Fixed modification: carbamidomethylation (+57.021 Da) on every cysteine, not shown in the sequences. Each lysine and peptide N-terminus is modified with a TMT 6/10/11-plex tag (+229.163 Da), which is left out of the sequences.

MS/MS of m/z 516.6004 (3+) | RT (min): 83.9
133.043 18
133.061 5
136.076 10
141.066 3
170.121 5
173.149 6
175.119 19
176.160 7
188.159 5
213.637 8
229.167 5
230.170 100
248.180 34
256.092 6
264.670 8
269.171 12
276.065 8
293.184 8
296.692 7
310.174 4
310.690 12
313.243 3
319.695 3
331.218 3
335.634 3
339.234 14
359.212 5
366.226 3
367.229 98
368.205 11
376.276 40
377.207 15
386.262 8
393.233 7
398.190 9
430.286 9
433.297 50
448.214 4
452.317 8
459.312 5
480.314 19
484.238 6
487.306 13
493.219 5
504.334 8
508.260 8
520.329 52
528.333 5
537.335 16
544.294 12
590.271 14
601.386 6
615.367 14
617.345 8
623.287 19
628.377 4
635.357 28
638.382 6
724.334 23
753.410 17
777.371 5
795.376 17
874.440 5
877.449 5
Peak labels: 376.276 y1, 433.297 y2, 520.329 y3, 635.357 y4, 367.229 b1, 480.314 b2, 537.335 b3, 269.171 b3²⁺, 638.382 b4, 319.695 b4²⁺, 753.410 b5, 377.207 b5²⁺, 617.345 y4-H2O, 777.371 y5-H2O, 310.690 b4-H2O²⁺, 368.205 b5-H2O²⁺, 448.214 b6-H2O²⁺, 339.234 a1, 452.317 a2, 276.065 DC internal, 133.043 immonium C(cam), 230.170 cleaved tag
Sequence: HIGTDCDSGK
Match confidence: 99%
Could also be: none in contention
Precursor mass error: -1.4 ppm; Share of listed intensity explained: 60%; Cleavages seen: 9 of 9; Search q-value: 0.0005; Order not shown by the fragments: none

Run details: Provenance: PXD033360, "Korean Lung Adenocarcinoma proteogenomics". Organism of origin: Homo sapiens. Sample details: material: lung tissue; clinical group: never-smoker lung adenocarcinoma without EGFR or ALK alteration; extract: tryptic peptides, high-pH reversed-phase fraction, global proteome; fraction: 7. Proteolysis was carried out with trypsin. MS instrument: Q Exactive | fragmentation: HCD.